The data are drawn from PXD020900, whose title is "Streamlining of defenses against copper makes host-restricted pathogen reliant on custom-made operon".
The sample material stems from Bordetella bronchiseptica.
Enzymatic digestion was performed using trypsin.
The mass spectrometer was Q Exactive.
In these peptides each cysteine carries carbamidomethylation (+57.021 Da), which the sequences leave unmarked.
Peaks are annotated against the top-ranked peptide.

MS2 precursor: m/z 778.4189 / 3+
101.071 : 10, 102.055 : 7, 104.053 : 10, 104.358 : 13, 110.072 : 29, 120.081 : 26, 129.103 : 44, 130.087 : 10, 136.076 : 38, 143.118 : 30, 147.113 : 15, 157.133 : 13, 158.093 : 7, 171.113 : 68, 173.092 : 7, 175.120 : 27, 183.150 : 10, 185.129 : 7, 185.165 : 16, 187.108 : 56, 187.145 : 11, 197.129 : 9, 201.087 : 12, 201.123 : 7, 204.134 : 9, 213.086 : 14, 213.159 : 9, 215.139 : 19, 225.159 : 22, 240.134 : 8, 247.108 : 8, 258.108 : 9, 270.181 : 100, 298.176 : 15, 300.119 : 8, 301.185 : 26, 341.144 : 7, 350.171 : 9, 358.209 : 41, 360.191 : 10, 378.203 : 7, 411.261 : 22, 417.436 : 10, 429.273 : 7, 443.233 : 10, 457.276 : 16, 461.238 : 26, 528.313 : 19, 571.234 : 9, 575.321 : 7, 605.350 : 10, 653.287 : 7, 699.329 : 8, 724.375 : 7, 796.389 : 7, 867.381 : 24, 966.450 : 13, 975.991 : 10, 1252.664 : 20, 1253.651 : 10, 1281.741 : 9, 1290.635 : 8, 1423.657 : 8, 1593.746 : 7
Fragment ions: 101.071 imm Q, 102.055 imm E, 129.103 y1-H2O, 130.087 y1-NH3, 143.118 a2, 147.113 y1, 171.113 b2, 187.108 y2-NH3, 204.134 y2, 270.181 b3, 300.119 internal PDS, 301.185 y3, 341.144 internal PDQ, 358.209 y4, 457.276 y5, 528.313 y6, 571.234 internal PDSAAE, 975.991 y20++
Best hit: GIVIPDSAAEKPDQGEVVAVGPGK - probable
Mods: none | Elemental formula: C102H169N27O35 | Calculated monoisotopic mass: 2332.2274 Da | Explained intensity: 45% | From protein: Co-chaperonin GroES (groES, P0A340) | Location: 24-47 | Protein's organism: Bordetella bronchiseptica | Measured neutral mass: 2332.235 Da | Specificity: one end was not made by the enzyme | Order taken from the database: G1-I2, P5-V18